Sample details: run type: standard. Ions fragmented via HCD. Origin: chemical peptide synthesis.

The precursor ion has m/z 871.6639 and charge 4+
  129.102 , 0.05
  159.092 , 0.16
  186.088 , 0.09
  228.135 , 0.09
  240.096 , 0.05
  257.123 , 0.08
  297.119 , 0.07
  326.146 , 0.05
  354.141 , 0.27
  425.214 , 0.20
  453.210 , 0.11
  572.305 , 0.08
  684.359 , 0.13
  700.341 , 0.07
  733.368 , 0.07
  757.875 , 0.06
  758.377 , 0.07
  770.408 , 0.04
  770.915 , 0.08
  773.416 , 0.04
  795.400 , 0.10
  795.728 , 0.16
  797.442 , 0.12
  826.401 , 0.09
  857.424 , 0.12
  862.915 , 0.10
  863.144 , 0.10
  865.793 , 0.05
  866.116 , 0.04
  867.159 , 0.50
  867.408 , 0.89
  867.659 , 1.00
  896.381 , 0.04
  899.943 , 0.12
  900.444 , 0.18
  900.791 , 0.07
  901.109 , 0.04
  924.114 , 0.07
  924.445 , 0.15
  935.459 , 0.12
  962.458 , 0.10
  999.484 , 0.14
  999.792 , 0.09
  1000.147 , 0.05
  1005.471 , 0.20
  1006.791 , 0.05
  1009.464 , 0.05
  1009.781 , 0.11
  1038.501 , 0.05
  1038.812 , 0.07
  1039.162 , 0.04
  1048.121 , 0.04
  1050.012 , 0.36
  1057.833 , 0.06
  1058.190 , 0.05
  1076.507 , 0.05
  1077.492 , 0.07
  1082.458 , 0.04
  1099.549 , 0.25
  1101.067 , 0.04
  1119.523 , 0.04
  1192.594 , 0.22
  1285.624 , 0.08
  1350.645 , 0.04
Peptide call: QGAGGVEDAEWWVTQAFHQQDVEQGHVRYR (99%)
Mods: none; Neutral mass: 3482.626 Da; Stretches of unproven order: Q1-G2, Q19-D21, V22-R30
Annotated peaks: {"159.092": "immonium W", "186.088": "b2", "240.096": "b3-NH3", "257.123": "b3", "297.119": "b4-NH3", "354.141": "b5-NH3", "453.210": "b6-NH3", "572.305": "y9++", "700.341": "y17+++", "733.368": "y18+++", "757.875": "y12++", "758.377": "y12++ isotope", "770.408": "y6-NH3", "795.400": "y19+++", "795.728": "y19+++ isotope", "826.401": "y13++", "857.424": "y20+++", "867.159": "precursor-H2O++++", "867.408": "precursor-NH3++++", "867.659": "precursor-NH3++++ isotope", "896.381": "b10-H2O", "899.943": "y14++", "900.444": "y21+++", "924.114": "y22+++", "924.445": "y22+++ isotope", "935.459": "y15++", "962.458": "y23+++", "999.484": "y16++", "1005.471": "y24+++", "1038.501": "y25+++", "1050.012": "y17++", "1076.507": "y27+++", "1082.458": "b11-H2O", "1099.549": "y18++", "1192.594": "y19++", "1285.624": "y20++"}